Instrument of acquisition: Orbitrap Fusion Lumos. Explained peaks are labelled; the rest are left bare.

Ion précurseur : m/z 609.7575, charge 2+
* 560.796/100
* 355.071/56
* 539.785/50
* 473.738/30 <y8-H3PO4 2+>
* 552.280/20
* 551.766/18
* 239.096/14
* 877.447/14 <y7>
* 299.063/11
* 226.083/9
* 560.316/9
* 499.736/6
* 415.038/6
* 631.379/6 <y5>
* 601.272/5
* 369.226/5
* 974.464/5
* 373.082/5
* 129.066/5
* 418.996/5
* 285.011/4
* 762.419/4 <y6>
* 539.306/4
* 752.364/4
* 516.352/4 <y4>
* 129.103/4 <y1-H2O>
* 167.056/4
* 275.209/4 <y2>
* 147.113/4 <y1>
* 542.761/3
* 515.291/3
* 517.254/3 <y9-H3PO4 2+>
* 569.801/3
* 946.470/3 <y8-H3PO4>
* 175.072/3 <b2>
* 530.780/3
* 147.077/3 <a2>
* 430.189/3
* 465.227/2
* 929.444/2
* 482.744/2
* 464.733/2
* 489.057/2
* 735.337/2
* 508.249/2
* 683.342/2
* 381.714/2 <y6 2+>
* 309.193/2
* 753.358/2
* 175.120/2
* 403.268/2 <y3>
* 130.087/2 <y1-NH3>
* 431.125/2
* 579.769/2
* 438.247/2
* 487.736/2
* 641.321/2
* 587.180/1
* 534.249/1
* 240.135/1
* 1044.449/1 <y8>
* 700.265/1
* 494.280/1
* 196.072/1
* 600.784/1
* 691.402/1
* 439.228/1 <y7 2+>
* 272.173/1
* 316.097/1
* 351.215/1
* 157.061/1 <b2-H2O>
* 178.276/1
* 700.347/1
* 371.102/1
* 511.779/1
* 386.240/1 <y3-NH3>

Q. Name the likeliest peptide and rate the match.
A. SSS[Phospho]DMDLQKK
Confidence in the match: probable, 95%
Competing matches: none in contention

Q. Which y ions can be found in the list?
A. y1, y2, y3, y4, y5, y6, y7 and y8.

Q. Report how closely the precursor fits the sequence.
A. The calculated m/z equals 609.7572; accordingly, the error equals +0.4 ppm.

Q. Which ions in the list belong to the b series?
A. b2.

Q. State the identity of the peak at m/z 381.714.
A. m/z 381.714 is identified as y6 2+, representing the last 6 residues (MDLQKK), charge 2+.